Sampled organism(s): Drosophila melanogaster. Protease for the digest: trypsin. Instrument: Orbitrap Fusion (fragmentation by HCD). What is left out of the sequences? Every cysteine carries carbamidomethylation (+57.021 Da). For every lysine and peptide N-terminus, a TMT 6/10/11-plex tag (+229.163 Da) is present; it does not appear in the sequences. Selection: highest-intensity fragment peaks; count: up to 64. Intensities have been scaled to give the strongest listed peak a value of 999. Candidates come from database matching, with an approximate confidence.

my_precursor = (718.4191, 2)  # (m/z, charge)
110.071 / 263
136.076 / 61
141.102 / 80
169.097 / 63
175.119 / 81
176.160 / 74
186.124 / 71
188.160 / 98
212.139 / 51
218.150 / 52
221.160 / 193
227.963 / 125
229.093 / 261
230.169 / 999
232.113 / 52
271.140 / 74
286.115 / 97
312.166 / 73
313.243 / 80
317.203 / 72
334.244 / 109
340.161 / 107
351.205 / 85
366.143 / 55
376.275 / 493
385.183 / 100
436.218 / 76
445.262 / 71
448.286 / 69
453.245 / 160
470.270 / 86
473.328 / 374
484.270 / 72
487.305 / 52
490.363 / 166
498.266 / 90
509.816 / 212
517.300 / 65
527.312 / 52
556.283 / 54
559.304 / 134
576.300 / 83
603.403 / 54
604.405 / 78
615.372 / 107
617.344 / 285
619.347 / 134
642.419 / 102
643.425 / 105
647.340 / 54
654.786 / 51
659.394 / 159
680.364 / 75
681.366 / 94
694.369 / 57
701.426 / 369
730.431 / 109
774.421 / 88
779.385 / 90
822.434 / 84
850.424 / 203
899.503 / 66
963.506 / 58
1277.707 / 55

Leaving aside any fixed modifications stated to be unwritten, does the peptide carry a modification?
Modifications to report: none.

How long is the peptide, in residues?
9 residues in total.

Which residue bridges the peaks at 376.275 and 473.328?
The gap amounts to 97.053; the matching residue is proline (P) at residue mass 97.053.

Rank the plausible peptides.
SQNYGAIPK
P(correct): 99%

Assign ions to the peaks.
- cleaved tag, 230.17
- y_1, 376.28
- y_2, 473.33
- b_6, 850.42
- b_3, 559.30
- b_5, 779.39
- a_6, 822.43
- b_1, 317.20
- b_2, 445.26
- immonium Y, 136.08
- b_7, 963.51

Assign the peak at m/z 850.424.
The ion at m/z 850.424 is b_6, corresponding to the first 6 residues (SQNYGA), charge 1+.

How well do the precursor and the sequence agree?
Theoretical m/z = 718.4191, thus error = 0.0 ppm.

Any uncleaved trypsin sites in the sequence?
There are none.

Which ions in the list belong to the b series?
b1, b2, b3, b5, b6 and b7.